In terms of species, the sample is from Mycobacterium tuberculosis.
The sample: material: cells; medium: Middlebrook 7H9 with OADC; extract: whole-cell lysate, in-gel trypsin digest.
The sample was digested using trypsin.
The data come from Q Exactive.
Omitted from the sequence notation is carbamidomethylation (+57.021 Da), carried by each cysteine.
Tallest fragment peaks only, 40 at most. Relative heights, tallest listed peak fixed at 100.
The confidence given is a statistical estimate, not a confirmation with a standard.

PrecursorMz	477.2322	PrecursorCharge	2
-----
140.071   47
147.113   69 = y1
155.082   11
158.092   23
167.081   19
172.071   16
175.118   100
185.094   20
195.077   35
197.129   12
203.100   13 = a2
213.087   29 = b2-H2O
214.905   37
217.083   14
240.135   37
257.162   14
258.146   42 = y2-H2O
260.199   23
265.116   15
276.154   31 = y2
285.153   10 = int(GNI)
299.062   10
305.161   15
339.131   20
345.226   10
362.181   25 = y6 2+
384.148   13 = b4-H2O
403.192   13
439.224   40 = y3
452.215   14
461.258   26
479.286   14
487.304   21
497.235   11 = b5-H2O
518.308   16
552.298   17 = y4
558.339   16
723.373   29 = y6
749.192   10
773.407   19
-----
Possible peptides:
- ETGNIYEK (confidence 0.99)
Modifications: none
Molecular formula: C41H64N10O16
Calculated mass: 952.4502 Da
Error: -0.3 ppm
Backbone bonds with an ion: 5 of 7
Source protein: Arginine--tRNA ligase (argS, P9WFW5)
Taxon: Mycobacterium tuberculosis
Observed mass: 952.450 Da